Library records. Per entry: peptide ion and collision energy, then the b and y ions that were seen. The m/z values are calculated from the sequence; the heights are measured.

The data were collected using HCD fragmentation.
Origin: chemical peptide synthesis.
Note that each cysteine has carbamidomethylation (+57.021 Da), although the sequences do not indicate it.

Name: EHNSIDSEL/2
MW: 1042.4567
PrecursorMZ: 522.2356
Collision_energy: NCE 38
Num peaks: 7
132.102 100 y1
267.109 67 b2
381.152 33 b3
468.184 43 b4
581.268 10 b5
696.295 17 b6
783.327 9 b7

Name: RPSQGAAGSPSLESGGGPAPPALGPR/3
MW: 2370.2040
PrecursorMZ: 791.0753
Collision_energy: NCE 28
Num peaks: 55
175.119 1 y1
254.161 3 b2
272.172 3 y2
305.687 3 y6^2
329.193 17 y3
334.677 1 b7^2
354.214 100 y7^2
363.188 1 b8^2
389.732 1 y8^2
406.704 6 b9^2
438.259 34 y9^2
442.277 6 y4
455.230 2 b10^2
466.769 9 y10^2
469.252 2 b4
495.280 1 y11^2
498.746 10 b11^2
513.314 2 y5
523.791 3 y12^2
526.273 1 b5
555.289 7 b12^2
567.307 5 y13^2
597.310 8 b6
610.367 15 y6
619.810 17 b13^2
631.828 1 y14^2
663.326 8 b14^2
668.347 11 b7
688.370 1 y15^2
691.837 3 b15^2
707.420 94 y7
720.347 8 b16^2
725.369 8 b8
748.858 12 b17^2
778.457 9 y8
780.412 7 y17^2
797.384 3 b18^2
812.401 46 b9
832.903 5 b19^2
875.510 74 y9
881.429 1 b20^2
932.531 19 y10
989.553 23 y11
996.486 14 b11
1046.574 21 y12
1109.570 13 b12
1133.606 21 y13
1238.612 14 b13
1262.649 8 y14
1325.644 5 b14
1382.666 4 b15
1439.687 7 b16
1462.765 1 y16
1496.709 17 b17
1664.799 5 b19

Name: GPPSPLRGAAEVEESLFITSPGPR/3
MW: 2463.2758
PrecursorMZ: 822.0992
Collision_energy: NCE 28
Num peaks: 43
155.081 10 b2
175.119 2 y1
252.134 3 b3
272.172 1 y2
329.193 2 y3
339.166 5 b4
426.246 35 y4
437.743 1 y8^2
513.278 42 y5
517.275 9 b11^2
566.809 10 b12^2
614.326 74 y6
631.330 11 b13^2
695.852 11 b14^2
705.404 4 b7
727.410 62 y7
739.368 13 b15^2
762.426 1 b8
795.910 7 b16^2
816.417 2 y15^2
833.463 4 b9
851.936 1 y16^2
869.444 6 b17^2
874.478 100 y8
880.447 2 y17^2
904.500 6 b10
925.986 2 b18^2
976.510 6 b19^2
987.562 17 y9
1033.542 17 b11
1063.566 5 y20^2
1074.594 20 y10
1107.082 3 y21^2
1132.611 10 b12
1145.589 1 b23^2
1155.608 24 y22^2
1203.637 10 y11
1261.654 9 b13
1332.679 8 y12
1390.696 4 b14
1431.748 2 y13
1477.728 3 b15
1590.812 3 b16

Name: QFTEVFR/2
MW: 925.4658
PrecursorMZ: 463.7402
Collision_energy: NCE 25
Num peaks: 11
175.119 16 y1
276.134 9 b2
322.187 51 y2
326.177 20 y5^2
377.182 1 b3
399.711 1 y6^2
421.256 67 y3
550.298 47 y4
651.346 100 y5
752.361 1 b6
798.414 13 y6

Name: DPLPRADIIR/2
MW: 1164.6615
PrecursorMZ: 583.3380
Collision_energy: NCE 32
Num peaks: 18
175.119 4 y1
213.087 1 b2
288.203 1 y2
325.685 1 b6^2
326.171 1 b3
383.198 1 b7^2
401.287 4 y3
420.756 2 y7^2
439.740 1 b8^2
477.298 1 y8^2
516.314 1 y4
525.825 100 y9^2
587.351 1 y5
650.362 3 b6
765.389 1 b7
840.505 1 y7
878.473 1 b8
991.557 1 b9